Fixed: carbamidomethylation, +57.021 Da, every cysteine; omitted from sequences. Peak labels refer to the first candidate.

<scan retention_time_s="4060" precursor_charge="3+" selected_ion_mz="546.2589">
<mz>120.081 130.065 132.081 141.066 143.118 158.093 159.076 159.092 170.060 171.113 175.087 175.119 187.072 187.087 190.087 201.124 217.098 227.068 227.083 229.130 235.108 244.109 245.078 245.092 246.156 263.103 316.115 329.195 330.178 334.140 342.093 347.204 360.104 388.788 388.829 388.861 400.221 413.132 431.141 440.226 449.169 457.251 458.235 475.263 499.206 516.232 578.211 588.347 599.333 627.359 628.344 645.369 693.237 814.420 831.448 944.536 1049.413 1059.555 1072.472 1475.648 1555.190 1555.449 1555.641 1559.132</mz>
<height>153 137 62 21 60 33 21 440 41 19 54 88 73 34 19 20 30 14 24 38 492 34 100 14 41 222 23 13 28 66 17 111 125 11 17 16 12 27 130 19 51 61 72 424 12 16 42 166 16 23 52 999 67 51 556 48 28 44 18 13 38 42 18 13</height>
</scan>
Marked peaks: 175.119 y1+; 246.156 y2+; 347.204 y3+; 475.263 y4+; 588.347 y5+; 645.369 y6+; 831.448 y7+; 944.536 y8+; 1059.555 y9+; 263.103 b2+; 334.140 b3+; 449.169 b4+; 578.211 b5+; 693.237 b6+; 1049.413 b9+; 158.093 y1-NH3+; 229.130 y2-NH3+; 329.195 y3-H2O+; 330.178 y3-NH3+; 457.251 y4-H2O+; 458.235 y4-NH3+; 627.359 y6-H2O+; 628.344 y6-NH3+; 814.420 y7-NH3+; 245.092 b2-H2O+; 235.108 a2+; 143.118 internal GI-CO; 159.076 internal AD-CO; 171.113 internal GI; 187.072 internal AD; 227.068 internal DE-H2O; 244.109 internal WG; 245.078 internal DE; 316.115 internal ADE; 342.093 internal DED-H2O; 360.104 internal DED; 400.221 internal GIQT; 431.141 internal ADED; 120.081 imm(F); 159.092 imm(W)
Likeliest peptide: DFADEDIWGIQTAR (confidence 0.99)
Molecular formula: C72H105N19O25
Error: +1.2 ppm
Matched intensity: 88%
Bond coverage: 12 of 13
Protein: Flagellar filament outer layer protein (flaA, A0A0B7GZY3)
Residues: 293-306
Measured neutral mass: 1635.755 Da

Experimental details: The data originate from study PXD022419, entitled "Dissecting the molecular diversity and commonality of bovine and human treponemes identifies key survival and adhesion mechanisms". Experimental condition: organism: Treponema phagedenis; material: cell pellet. The protease used was trypsin. MS instrument: Q Exactive.